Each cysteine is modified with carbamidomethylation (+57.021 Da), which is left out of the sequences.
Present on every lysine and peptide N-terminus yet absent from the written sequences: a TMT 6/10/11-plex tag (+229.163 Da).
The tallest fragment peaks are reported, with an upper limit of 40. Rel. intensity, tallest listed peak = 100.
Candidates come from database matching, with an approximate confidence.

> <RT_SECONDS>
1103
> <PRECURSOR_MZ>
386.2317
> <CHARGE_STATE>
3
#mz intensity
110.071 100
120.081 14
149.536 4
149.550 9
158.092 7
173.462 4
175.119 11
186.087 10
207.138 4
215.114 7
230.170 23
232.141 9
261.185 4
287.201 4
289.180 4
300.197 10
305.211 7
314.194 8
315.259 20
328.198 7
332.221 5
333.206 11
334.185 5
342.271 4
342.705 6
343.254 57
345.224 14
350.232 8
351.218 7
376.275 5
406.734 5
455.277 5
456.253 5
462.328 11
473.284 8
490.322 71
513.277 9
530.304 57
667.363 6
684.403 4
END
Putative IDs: {"IFHGQLGR": "99%"}
Elemental formula: C50[13C]4H86N15[15N]O12
Share of listed intensity explained: 83%
Cleavages seen: 7 of 7
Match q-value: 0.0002
From protein: Lipase member I (LIPI, Q6XZB0)
Protein's organism: Homo sapiens
Measured neutral mass: 1155.673 Da
Assigned peaks:
175.12 → y1
232.14 → y2
345.22 → y3
473.28 → y4
530.30 → y5
667.36 → y6
334.19 → y6++
343.25 → b1
490.32 → b2
314.19 → b3++
684.40 → b4
342.71 → b4++
406.73 → b5++
158.09 → y1-NH3
215.11 → y2-NH3
328.20 → y3-NH3
456.25 → y4-NH3
513.28 → y5-NH3
315.26 → a1
462.33 → a2
186.09 → int(GQ)
110.07 → Imm-H
120.08 → Imm-F
230.17 → tag ion

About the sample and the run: The sample under study is from Homo sapiens. Proteolysis: trypsin. The measurements used Orbitrap Fusion as the mass spectrometer and HCD for fragmentation.